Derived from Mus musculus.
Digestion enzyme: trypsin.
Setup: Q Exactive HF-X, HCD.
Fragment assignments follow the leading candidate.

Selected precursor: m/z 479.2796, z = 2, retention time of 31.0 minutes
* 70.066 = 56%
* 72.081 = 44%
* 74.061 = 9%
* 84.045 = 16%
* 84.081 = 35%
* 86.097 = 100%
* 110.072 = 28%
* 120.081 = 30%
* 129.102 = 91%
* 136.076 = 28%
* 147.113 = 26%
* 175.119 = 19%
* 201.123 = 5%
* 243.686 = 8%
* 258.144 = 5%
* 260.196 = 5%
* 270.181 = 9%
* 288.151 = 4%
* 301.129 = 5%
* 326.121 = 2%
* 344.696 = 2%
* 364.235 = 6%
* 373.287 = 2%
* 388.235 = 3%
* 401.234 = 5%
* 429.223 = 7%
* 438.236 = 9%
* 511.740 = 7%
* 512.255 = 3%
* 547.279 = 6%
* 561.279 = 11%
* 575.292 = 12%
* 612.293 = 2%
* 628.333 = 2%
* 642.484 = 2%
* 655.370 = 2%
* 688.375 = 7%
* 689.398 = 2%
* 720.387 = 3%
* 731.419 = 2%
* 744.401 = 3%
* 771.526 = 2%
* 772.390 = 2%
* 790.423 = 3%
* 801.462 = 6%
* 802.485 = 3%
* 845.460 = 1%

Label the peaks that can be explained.
147.113 = y1 | 438.236 = y3 | 575.292 = y4 | 288.151 = y4++ | 688.375 = y5 | 344.696 = y5++ | 801.462 = y6 | 401.234 = y6++ | 270.181 = b3 | 258.144 = y2-NH3 | 129.102 = a2 | 301.129 = int(HY) | 364.235 = int(LIH) | 72.081 = immonium V | 84.045 = immonium Q-NH3 | 84.081 = immonium K-NH3 | 86.097 = immonium L/I | 110.072 = immonium H | 136.076 = immonium Y

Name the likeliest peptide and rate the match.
{"GVLIHYQK": 0.98}

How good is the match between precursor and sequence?
Compared with the calculated m/z (479.2795), the error amounts to +0.3 ppm.